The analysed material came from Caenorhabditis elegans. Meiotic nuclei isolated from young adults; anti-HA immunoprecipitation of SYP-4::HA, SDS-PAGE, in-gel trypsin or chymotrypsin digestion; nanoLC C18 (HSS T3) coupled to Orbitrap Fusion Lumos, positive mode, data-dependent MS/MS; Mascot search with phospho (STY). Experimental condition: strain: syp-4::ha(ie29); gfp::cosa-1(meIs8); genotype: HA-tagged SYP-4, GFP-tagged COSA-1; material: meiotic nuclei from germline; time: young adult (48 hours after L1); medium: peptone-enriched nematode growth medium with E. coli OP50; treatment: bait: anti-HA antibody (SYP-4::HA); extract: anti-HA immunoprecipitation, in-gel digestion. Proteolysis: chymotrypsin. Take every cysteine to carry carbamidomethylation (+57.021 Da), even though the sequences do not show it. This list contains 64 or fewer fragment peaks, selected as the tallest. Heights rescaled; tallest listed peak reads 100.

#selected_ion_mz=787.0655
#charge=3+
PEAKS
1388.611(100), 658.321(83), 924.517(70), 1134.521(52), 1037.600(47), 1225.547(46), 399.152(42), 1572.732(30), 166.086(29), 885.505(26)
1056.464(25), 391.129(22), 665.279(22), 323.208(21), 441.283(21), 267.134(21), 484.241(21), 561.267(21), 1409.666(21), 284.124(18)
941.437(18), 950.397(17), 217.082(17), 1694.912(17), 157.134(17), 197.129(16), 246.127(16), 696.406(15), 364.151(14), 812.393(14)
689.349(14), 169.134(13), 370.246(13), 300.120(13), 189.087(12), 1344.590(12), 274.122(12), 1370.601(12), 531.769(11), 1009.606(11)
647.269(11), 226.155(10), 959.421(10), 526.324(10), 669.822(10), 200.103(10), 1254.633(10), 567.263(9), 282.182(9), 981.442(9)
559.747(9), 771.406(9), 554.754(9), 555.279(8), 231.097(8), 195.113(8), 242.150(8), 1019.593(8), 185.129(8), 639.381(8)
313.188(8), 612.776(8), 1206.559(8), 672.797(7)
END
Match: KLQAPTGLDLPPKGYDPGEDTF
Estimated confidence: 90%
PTMs: none
Formula: C107H163N25O35
Monoisotopic mass: 2358.1743 Da
Backbone bonds with an ion: 10 of 21
Protein: Probable aconitate hydratase, mitochondrial (aco-2, P34455)
Location: 520-541
Order taken from the database: K1-Q3, P5-T6, L8-D9, P12-D16, P17-D20
Peak labels:
166.086 → y1+
267.134 → y2+
665.279 → y6+
1225.547 → y11+
370.246 → b3+
441.283 → b4+
639.381 → b6+
696.406 → b7+
924.517 → b9+
1037.600 → b10+
1694.912 → b16+
364.151 → y3-H2O+
647.269 → y6-H2O+
1019.593 → b10-H2O+
1009.606 → a10+
284.124 → PGE internal
313.188 → LQA internal
323.208 → PPK internal
399.152 → DPGE internal
484.241 → PTGLD internal
561.267 → PKGYD internal
658.321 → PPKGYD internal